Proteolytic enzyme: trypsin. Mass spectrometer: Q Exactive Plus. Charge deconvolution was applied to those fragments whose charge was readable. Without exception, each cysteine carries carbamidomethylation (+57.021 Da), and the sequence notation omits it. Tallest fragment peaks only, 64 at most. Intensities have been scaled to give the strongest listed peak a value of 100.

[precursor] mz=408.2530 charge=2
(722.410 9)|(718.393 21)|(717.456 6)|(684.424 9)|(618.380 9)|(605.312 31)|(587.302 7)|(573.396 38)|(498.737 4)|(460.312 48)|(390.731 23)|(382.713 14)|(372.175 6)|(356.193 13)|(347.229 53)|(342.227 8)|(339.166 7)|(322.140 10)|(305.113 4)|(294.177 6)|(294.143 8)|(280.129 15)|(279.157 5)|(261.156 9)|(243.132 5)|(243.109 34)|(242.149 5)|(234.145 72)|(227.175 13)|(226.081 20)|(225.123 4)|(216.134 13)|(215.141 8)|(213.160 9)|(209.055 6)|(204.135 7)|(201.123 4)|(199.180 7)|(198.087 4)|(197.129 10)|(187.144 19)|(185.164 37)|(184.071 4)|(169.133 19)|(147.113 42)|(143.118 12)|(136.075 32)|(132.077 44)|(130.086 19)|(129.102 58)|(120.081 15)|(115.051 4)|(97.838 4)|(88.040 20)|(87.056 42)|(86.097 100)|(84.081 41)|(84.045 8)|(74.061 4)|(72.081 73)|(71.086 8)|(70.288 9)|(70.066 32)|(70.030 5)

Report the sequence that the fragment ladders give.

The precursor at m/z 408.2530, charge 2+, has a neutral mass of 814.491 Da.

y series | from C-terminus | start H2O + H+ (19.018):
y1 147.113: +128.095 = K
y2 234.145: +87.032 = S
y3 347.229: +113.084 = L/I
y4 460.312: +113.083 = L/I
y5 573.396: +113.084 = L/I
Spacing between the final y ion and MH+: 242.10 = a gap that fits N + Q (order open)

b ladder as read from the N-terminus, with a proton (1.007) as the base:
b2 243.109: +242.102 = a gap that fits N + Q (order open)
b3 356.193: +113.084 = L/I

Together the steps give [gap 242.102]LLLSK, with each open stretch written as its mass. Any L could be I.

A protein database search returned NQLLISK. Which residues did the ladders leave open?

NQ weighs 242.102, for the gap of 242.102.
The whole peptide comes to 814.491 Da, against 814.491 measured.

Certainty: 0.99
Peak assignments: 84.045 = imm Q-17; 84.081 = imm K-17; 86.097 = imm L/I; 87.056 = a1; 129.102 = y1-18; 130.086 = y1-17; 147.113 = y1; 199.180 = LL-28 internal; 201.123 = IS internal; 216.134 = y2-18; 226.081 = b2-17; 227.175 = LL internal; 234.145 = y2; 242.149 = QL internal; 243.109 = b2; 339.166 = b3-17; 342.227 = y6-18^2; 347.229 = y3; 356.193 = b3; 460.312 = y4; 573.396 = y5; 684.424 = y6-17